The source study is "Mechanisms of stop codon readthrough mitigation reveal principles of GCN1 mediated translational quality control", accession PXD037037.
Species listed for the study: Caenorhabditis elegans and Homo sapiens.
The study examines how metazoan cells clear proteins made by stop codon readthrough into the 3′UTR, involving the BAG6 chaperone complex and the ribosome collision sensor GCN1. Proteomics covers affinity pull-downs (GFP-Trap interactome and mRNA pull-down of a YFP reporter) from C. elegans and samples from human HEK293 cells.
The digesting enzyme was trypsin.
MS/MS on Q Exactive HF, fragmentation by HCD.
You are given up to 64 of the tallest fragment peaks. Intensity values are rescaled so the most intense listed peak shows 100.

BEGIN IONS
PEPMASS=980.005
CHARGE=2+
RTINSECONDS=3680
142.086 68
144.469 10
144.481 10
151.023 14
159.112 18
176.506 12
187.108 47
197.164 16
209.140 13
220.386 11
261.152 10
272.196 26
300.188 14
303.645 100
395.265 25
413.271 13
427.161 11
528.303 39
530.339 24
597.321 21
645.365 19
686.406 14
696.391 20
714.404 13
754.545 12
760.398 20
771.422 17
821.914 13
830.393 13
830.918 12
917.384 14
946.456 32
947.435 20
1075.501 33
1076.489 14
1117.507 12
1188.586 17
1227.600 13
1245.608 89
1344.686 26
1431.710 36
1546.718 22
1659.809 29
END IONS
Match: K[Carboxymethyl]ILDSVGIEADDDRLNK, probability 0.75
Precursor neutral mass: 1957.995 Da
Marked peaks: 159.11 a1, 187.11 internal-SV, 261.15 y2, 272.20 a2, 300.19 b2, 395.27 b3-H2O, 413.27 b3, 528.30 b4, 530.34 y4, 597.32 b5-H2O, 645.37 y5, 686.41 a6, 696.39 b6-H2O, 714.40 b6, 760.40 y6, 771.42 b7, 821.91 y15-NH3 2+, 946.46 y8, 1075.50 y9, 1188.59 y10, 1227.60 y11-H2O, 1245.61 y11, 1344.69 y12, 1431.71 y13, 1546.72 y14, 1659.81 y15